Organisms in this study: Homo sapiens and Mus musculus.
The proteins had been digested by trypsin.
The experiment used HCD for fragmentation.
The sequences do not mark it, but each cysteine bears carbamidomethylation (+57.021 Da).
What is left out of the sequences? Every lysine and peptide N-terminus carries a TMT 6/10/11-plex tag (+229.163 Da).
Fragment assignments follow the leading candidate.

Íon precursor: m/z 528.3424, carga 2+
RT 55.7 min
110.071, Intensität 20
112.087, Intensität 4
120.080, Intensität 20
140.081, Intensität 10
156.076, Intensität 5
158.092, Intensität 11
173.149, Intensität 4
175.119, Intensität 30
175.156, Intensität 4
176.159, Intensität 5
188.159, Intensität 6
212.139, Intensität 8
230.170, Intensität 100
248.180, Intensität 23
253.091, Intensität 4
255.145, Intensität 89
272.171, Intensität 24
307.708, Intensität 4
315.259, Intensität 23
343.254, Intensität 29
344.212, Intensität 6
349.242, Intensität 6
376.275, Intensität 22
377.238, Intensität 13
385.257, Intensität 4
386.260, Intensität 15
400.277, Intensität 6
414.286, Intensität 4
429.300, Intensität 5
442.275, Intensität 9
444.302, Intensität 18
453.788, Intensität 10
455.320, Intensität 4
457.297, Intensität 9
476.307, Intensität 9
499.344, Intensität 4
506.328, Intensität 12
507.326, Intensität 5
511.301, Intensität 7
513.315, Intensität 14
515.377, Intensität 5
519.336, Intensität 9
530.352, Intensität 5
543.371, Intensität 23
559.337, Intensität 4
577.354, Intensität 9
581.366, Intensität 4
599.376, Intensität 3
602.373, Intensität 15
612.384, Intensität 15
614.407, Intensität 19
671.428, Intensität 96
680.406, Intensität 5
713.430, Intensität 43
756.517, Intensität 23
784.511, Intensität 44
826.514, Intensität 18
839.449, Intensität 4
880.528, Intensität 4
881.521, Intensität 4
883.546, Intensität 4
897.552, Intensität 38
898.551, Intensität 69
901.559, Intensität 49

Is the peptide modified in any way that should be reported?
No reportable modification.

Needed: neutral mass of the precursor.
A neutral mass of 1054.670 Da follows from (m/z − 1.00728) × 2.

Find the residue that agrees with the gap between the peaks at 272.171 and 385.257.
The step is 113.086; leucine or isoleucine (L/I) has residue mass 113.084 and matches it.

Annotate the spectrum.
175.119  y1
272.171  y2
385.257  y3
442.275  y4
513.315  y5
612.384  y6
713.430  y7
343.254  b1
444.302  b2
543.371  b3
614.407  b4
671.428  b5
784.511  b6
158.092  y1-NH3
255.145  y2-NH3
315.259  a1
515.377  a3
756.517  a6
519.336  prec-H2O++
112.087  imm(R-NH3)
230.170  whole tag

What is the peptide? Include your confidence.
{"LTVAGLPR": "near certain, 99%"}

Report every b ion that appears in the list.
b1, b2, b3, b4, b5 and b6.